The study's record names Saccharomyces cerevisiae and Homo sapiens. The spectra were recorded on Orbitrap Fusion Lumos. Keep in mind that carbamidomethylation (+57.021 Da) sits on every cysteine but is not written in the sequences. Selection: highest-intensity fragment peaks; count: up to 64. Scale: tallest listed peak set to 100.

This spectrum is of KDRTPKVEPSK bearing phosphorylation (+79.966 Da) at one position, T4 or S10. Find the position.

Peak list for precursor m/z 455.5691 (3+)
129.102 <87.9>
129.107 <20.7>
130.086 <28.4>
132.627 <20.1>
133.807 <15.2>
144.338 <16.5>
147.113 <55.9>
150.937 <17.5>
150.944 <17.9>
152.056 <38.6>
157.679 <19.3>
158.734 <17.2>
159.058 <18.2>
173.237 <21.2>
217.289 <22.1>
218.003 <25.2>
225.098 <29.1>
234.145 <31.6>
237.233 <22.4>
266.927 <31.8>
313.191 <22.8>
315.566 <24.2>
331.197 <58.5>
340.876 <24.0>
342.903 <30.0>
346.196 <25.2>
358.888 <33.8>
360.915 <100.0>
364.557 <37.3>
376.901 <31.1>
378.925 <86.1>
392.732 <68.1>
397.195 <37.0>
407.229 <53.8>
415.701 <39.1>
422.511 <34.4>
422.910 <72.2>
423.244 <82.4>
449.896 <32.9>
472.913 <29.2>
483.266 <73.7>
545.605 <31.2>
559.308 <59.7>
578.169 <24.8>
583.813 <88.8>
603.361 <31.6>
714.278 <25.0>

The modification is placed on T4, which gives KDRT(ph)PKVEPSK. Placement on T4 fits y3 at 331.197, y7^2 at 392.732 and y5 at 559.308; placement on S10 does not.

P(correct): 0.99
Peak annotations: 147.113 (y1) | 234.145 (y2) | 331.197 (y3) | 559.308 (y5) | 392.732 (y7^2) | 129.102 (y1-18) | 130.086 (y1-17) | 313.191 (y3-18) | 483.266 (b4-98) | 422.910 (parent-98^3) | 449.896 (parent-17^3) | 423.244 (parent-98^3 M+1)